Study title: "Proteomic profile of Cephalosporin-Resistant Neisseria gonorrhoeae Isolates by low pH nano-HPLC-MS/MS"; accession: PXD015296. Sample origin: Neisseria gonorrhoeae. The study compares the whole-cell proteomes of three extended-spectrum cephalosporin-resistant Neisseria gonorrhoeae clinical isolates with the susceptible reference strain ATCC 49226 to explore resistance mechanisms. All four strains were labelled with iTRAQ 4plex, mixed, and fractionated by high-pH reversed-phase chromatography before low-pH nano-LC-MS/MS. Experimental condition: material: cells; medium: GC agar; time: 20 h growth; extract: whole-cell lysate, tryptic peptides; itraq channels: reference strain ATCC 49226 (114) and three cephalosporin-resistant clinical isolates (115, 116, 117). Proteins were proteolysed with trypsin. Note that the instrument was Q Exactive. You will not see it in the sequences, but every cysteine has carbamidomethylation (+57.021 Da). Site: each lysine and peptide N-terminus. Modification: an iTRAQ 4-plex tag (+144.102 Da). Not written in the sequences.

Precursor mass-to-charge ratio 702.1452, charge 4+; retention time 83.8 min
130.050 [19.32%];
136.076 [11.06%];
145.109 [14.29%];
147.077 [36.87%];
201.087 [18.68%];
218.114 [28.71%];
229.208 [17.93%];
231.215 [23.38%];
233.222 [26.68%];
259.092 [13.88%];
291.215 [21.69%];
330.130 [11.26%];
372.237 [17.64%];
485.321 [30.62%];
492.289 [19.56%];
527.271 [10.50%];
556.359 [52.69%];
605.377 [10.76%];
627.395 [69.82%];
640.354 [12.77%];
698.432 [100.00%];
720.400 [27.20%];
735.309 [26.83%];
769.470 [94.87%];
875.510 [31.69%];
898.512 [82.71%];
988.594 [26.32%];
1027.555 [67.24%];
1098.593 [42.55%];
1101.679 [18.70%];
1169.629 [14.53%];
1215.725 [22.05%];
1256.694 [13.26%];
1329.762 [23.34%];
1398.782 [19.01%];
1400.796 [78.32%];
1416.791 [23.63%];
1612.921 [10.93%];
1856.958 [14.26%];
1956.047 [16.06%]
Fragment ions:
mz,ion
145.109,cleaved tag
291.215,y1
492.289,y3
605.377,y4
720.400,y5
875.510,b5
988.594,b6
1101.679,b7
1215.725,b8
1329.762,b9
1398.782,b10-H2O
1416.791,b10
1612.921,b12-H2O
1956.047,b15-NH3
Sequence: SEKLEILNNSITIDNIDLSNK (confidence 99%)
Modifications: only the fixed ones | Chemical formula: C113[13C]9H209N30[15N]3O41 | Theoretical neutral mass: 2804.5497 Da | Precursor mass error: +0.7 ppm | Bonds covered: 10 of 20 | Species: Neisseria gonorrhoeae | Stretches of unproven order: S1-E5, I11-I16, S19-N20